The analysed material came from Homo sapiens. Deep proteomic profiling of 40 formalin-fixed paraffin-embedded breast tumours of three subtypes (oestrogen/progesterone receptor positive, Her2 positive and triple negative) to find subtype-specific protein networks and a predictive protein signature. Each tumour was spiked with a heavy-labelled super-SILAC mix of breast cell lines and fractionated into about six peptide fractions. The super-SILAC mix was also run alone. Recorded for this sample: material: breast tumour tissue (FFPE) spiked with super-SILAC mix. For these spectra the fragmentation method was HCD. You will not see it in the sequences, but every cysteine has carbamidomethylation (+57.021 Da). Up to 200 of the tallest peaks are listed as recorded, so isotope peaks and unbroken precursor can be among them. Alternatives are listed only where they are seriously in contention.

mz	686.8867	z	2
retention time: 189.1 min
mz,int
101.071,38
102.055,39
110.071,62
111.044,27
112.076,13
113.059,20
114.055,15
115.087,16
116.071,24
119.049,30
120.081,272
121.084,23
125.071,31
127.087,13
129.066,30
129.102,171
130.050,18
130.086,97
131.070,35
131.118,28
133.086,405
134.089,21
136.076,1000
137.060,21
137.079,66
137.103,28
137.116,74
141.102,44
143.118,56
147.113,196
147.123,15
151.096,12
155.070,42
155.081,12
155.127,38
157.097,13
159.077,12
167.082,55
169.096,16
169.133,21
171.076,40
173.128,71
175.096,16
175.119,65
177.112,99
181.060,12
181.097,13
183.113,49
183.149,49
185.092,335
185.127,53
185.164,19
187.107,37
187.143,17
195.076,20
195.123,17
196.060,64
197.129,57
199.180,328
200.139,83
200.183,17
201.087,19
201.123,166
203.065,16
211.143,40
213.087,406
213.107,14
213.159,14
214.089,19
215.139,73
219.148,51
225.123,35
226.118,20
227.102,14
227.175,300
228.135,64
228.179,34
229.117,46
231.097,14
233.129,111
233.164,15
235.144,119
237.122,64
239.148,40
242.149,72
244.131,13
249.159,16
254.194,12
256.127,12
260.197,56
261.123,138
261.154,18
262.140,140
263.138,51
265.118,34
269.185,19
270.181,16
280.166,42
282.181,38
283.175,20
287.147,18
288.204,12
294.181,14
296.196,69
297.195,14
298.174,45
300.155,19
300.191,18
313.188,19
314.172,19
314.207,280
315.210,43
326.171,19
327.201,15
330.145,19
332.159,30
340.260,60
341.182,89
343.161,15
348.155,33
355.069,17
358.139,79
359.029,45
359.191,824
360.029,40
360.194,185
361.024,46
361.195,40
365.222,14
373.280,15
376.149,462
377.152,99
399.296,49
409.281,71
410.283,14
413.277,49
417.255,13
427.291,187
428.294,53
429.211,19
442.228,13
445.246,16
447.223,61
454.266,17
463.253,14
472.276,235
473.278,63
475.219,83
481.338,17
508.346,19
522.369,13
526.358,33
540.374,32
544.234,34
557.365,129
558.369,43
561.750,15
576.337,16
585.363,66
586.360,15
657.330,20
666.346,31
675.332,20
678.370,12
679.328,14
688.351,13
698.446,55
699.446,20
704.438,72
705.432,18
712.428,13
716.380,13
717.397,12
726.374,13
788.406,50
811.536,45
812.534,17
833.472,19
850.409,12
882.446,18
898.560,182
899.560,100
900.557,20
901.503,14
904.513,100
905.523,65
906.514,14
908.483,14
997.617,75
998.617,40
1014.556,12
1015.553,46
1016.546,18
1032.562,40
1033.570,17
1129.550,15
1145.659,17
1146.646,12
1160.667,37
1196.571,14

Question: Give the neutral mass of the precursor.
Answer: M = (m/z − 1.00728) × 2 = 1371.759 Da.

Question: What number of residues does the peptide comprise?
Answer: 12 residues in total.

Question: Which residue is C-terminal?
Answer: Lysine (K)

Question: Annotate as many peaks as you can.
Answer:
mz,ion
147.113,y(1)
262.140,y(2)
359.191,y(3)
472.276,y(4)
585.363,y(5)
698.446,y(6)
811.536,y(7)
898.560,y(8)
997.617,y(9)
213.087,b(2)
376.149,b(3)
475.219,b(4)
675.332,b(6)
901.503,b(8)
129.102,y(1)-H2O
130.086,y(1)-NH3
244.131,y(2)-H2O
341.182,y(3)-H2O
454.266,y(4)-H2O
195.076,b(2)-H2O
358.139,b(3)-H2O
544.234,b(5)-H2O
657.330,b(6)-H2O
185.092,a(2)
348.155,a(3)
447.223,a(4)
678.370,precursor-NH3++
169.096,internal VS-H2O
173.128,internal SL-CO
183.113,internal SL-H2O
183.149,internal LP-CO
187.107,internal VS
199.180,internal LL-CO
201.123,internal SL
211.143,internal LP
227.175,internal LL
233.129,internal PY-CO
235.144,internal YV-CO
261.123,internal PY
263.138,internal YV
282.181,internal VSL-H2O
296.196,internal SLL-H2O
300.191,internal VSL
314.207,internal SLL
326.171,internal LPD
340.260,internal LLL
360.194,internal PYV
413.277,internal VSLL
427.291,internal SLLL
463.253,internal YVSL
136.076,Y immonium
137.079,Y immonium isotope
200.183,internal LL-CO isotope
214.089,b(2) isotope
228.179,internal LL isotope
315.210,internal SLL isotope
361.195,internal PYV isotope
377.152,b(3) isotope
428.294,internal SLLL isotope
473.278,y(4) isotope
699.446,y(6) isotope
812.534,y(7) isotope
899.560,y(8) isotope
900.557,y(8) 2nd isotope
998.617,y(9) isotope

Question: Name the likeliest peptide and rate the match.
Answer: DPYVSLLLLPDK - confident, 99%

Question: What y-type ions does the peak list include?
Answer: y1, y2, y3, y4, y5, y6, y7, y8 and y9.

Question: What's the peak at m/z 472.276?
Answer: Peak at m/z 472.276, assigned y(4): the last 4 residues (LPDK), charge 1+.

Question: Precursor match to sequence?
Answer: From the calculated m/z, 686.8898, an error of -4.5 ppm follows.

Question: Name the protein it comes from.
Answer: Extended synaptotagmin-1 (ESYT1, Q9BSJ8), residues 1007 to 1018.